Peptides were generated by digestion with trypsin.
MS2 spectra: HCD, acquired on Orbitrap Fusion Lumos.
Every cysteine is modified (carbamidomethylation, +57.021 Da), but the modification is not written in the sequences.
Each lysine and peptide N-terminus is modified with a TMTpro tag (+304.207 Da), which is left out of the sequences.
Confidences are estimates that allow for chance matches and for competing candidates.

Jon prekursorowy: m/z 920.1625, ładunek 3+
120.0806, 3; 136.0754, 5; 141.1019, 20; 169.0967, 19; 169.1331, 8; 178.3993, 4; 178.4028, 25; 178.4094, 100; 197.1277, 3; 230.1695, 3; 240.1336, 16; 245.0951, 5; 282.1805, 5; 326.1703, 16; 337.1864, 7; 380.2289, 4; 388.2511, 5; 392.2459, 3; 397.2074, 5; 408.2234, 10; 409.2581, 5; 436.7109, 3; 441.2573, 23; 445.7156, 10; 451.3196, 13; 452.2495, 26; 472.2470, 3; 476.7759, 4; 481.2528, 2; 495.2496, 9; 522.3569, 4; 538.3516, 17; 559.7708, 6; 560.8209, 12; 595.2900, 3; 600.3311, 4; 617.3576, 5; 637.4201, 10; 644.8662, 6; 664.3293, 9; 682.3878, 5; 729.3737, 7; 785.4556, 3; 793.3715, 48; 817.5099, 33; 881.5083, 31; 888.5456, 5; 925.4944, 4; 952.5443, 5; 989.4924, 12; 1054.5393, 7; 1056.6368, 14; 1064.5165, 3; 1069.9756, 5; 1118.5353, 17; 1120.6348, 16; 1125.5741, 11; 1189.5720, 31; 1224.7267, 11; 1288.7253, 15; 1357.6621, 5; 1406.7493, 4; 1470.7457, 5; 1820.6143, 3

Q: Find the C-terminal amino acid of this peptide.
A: Lysine, written K.

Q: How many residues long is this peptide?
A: Length: 21 residues.

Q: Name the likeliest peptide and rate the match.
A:
#1 M[+15.9949]PDEPVEAPALPAPAAPM[+15.9949]VSK	very high

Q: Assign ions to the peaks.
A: 141.10 [int AP-CO], 169.10 [int AP], 169.13 [int PV-CO], 197.13 [int PV], 240.13 [int APA], 245.10 [int PM[+15.9949]], 282.18 [int PAL], 326.17 [int EPV], 337.19 [int PAPA], 397.21 [int PVEA], 408.22 [int PAPAA], 409.26 [y5-CH4SO(2+)], 441.26 [y5(2+)], 451.32 [y1], 452.25 [b1], 476.78 [y6(2+)], 538.35 [y2], 560.82 [y8(2+)], 600.33 [b3-CH4SO], 637.42 [y3], 644.87 [y10(2+)], 664.33 [b3], 729.37 [b4-CH4SO], 785.46 [y13(2+)], 793.37 [b4], 817.51 [y5-CH4SO], 881.51 [y5], 888.55 [y6-CH4SO], 925.49 [b6-CH4SO], 952.54 [y6], 989.49 [b6], 1054.54 [b7-CH4SO], 1056.64 [y8-CH4SO], 1118.54 [b7], 1120.63 [y8], 1125.57 [b8-CH4SO], 1189.57 [b8], 1224.73 [y10-CH4SO], 1288.73 [y10], 1357.66 [b10], 1406.75 [b11-CH4SO], 1470.75 [b11]

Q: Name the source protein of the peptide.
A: Bromodomain-containing protein 3 (BRD3, Q15059), residues 415 to 435.